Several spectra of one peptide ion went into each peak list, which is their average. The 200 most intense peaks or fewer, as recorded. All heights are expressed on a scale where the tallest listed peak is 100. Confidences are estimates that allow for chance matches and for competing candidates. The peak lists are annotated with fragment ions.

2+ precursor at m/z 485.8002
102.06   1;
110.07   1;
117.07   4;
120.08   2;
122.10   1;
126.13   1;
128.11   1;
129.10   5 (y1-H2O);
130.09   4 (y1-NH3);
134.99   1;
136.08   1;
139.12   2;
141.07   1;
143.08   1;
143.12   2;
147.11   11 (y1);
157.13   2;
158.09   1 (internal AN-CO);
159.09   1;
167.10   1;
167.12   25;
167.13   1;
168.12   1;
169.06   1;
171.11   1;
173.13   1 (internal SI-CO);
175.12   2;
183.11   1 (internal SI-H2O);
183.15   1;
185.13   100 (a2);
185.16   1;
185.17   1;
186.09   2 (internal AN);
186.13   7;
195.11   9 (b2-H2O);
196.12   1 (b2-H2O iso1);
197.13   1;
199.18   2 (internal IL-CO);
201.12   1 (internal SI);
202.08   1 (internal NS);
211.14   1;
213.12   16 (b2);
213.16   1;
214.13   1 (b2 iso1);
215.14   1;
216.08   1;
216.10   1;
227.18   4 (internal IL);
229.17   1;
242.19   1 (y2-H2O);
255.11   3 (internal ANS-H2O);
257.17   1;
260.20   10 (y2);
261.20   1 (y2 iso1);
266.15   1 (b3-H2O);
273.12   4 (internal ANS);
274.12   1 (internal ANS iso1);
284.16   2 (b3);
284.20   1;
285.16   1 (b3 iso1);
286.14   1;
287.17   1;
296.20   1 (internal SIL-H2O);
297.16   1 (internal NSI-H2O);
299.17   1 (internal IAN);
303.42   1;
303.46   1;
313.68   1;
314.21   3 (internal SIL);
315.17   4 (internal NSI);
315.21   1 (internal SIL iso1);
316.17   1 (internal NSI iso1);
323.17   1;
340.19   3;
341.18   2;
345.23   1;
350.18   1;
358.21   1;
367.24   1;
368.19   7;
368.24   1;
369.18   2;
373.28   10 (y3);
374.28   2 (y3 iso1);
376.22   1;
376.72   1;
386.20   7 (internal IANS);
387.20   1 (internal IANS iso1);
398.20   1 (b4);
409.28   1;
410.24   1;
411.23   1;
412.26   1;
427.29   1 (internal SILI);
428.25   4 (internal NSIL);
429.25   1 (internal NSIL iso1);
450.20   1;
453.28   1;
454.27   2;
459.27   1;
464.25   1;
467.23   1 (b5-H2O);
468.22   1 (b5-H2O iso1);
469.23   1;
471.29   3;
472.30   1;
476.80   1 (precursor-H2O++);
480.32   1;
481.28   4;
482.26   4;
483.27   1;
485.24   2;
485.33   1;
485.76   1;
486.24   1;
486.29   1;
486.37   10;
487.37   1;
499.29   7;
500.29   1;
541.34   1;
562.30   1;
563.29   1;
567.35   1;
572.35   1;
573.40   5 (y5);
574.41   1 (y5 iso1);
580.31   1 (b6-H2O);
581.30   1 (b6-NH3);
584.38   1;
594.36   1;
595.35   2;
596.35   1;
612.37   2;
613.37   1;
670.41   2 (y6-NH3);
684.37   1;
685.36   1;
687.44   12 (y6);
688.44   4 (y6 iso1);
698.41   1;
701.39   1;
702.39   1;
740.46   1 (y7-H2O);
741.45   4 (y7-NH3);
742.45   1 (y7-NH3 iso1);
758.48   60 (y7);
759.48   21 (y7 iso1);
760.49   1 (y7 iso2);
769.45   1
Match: [Acetyl]-GIANSILIK
Probability: 0.99
Molecular formula: C44H79N11O13
Order taken from the database: G1-I2, S5-I6

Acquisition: This one is from Escherichia coli. The experiment used HCD for fragmentation.